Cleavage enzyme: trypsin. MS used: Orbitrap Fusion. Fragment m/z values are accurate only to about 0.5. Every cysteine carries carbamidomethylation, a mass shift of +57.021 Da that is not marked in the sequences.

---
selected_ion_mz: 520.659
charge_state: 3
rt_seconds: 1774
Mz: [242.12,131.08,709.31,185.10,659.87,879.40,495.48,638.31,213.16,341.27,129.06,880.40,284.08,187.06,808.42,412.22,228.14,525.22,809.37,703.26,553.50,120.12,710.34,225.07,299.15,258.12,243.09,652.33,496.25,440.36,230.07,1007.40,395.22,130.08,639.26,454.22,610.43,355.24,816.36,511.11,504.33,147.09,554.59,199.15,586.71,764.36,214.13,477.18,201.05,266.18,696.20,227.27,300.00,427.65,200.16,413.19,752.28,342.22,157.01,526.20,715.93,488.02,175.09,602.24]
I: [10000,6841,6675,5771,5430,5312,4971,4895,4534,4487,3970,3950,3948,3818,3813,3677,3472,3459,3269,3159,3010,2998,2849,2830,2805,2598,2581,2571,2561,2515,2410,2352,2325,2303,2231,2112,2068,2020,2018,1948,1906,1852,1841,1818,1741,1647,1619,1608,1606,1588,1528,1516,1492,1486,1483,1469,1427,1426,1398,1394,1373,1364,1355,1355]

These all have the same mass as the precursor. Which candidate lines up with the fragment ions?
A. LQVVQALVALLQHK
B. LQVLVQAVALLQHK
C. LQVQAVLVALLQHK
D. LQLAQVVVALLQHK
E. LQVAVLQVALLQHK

Answer: B
Per candidate, the matched b and y ions number 15 for A, 19 for B, 15 for C, 13 for D and 14 for E.

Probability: 99%
Peaks accounted for:
- y1, 147.09
- y2, 284.08
- y3, 412.22
- y4, 525.22
- y5, 638.31
- y6, 709.31
- y6(2+), 355.24
- y7, 808.42
- y8, 879.40
- y9, 1007.40
- y9(2+), 504.33
- y11(2+), 610.43
- y12(2+), 659.87
- b2, 242.12
- b4, 454.22
- b7, 752.28
- y1-H2O, 129.06
- b2-NH3, 225.07
- b3 or b6(2+), 341.27
- y8(2+) or y12(3+), 440.36
- y4 isotope, 526.20
- y5 isotope, 639.26
- y6 isotope, 710.34